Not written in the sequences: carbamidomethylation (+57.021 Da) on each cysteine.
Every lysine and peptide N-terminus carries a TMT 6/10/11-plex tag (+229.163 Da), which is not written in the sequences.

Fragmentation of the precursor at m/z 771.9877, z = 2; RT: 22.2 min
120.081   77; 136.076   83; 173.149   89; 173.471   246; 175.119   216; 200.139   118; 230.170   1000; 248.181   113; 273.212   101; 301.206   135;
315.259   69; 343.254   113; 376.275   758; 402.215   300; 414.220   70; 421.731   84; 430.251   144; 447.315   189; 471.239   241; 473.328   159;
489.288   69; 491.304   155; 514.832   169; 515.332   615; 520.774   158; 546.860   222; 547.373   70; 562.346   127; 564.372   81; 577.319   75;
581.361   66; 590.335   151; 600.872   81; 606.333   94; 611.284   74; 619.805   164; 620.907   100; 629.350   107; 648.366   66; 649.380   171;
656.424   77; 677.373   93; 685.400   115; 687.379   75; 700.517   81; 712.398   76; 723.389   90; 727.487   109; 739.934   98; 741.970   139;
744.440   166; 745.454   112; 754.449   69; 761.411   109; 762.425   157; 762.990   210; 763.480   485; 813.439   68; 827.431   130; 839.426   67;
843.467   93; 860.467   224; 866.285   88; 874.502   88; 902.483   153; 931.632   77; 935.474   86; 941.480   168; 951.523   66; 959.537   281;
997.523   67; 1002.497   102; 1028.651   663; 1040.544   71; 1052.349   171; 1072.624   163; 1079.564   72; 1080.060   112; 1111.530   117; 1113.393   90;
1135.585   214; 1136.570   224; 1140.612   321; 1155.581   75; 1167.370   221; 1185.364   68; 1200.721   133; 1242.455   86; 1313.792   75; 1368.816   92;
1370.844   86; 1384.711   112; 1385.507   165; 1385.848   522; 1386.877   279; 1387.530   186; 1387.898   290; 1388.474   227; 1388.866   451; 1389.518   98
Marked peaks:
  175.119 y1
  515.332 y5
  687.379 y7
  843.467 y9
  1200.721 y10
  600.872 y10++
  343.254 b1
  700.517 b2
  1028.651 b6
  514.832 b6++
  564.372 b7++
  620.907 b8++
  656.424 b9++
  315.259 a1
  762.990 precursor-H2O++
  763.480 precursor-NH3++
  230.170 cleaved tag
Rank 1: IKGVGDVLAGR
ID confidence: 0.98
Lower-ranked matches: none close
Formula: C63[13C]8H125N17[15N]2O18
Calculated monoisotopic mass: 1541.9659 Da
Precursor mass error: -3.3 ppm
Backbone bonds with an ion: 8 of 10
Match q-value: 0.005

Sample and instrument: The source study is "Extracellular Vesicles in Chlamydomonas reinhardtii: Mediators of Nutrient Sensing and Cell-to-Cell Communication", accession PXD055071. Source organism: Chlamydomonas reinhardtii. Sample details: material: extracellular vesicles from culture medium. The proteins underwent trypsin digestion. Tandem mass spectra were obtained on Orbitrap Fusion by means of HCD fragmentation.